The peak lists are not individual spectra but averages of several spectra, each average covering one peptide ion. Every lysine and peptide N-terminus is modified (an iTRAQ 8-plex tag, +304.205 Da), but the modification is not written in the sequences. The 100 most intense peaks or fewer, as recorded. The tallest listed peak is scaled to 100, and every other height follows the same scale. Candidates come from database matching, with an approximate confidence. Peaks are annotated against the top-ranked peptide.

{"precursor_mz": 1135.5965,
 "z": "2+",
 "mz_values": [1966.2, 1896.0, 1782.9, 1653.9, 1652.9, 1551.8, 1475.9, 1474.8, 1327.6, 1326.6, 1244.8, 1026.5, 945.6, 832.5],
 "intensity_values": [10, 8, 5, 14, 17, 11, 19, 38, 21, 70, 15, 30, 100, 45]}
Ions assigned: 1026.5 is y(8); 1551.8 is y(13); 1652.9 is y(14) +T; 832.5 is b(5); 945.6 is b(6) +L; 1244.8 is b(9) +PSD; 1474.8 is b(11) +DD; 1475.9 is b(11) isotope; 1653.9 is y(14) isotope
Candidates:
- ALETILPSDDDFPYTIR (0.90)
Protein: Polyribonucleotide nucleotidyltransferase 1, chloroplastic (PNP1, Q8GZQ3); Position in protein: 543-559

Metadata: This sample is of Arabidopsis thaliana origin. Fragmented by CID. Expect fragment mass errors of up to 0.5 m/z.